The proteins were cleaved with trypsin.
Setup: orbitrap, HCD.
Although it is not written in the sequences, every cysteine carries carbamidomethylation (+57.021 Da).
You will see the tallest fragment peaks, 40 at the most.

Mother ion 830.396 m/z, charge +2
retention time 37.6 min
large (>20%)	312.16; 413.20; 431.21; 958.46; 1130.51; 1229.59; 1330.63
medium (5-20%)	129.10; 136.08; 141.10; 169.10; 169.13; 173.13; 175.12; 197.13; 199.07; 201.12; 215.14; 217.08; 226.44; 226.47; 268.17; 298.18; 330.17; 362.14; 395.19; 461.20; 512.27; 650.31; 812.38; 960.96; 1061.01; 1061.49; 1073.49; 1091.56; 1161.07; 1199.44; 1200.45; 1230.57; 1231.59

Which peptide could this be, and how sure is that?
DTLTVGDQSYEIYR
Posterior probability: 0.99
Not ruled out: -

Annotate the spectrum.
136.08 -> imm(Y), 173.13 -> TV-CO internal, 175.12 -> y1, 197.13 -> TL-H2O internal, 199.07 -> b2-H2O, 201.12 -> TV internal, 215.14 -> TL internal, 217.08 -> b2, 312.16 -> b3-H2O, 330.17 -> b3, 413.20 -> b4-H2O, 431.21 -> b4, 512.27 -> b5-H2O, 812.38 -> b8-H2O, 958.46 -> y7, 1073.49 -> y8, 1130.51 -> y9, 1229.59 -> y10, 1330.63 -> y11

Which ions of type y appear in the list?
y1, y7, y8, y9, y10 and y11.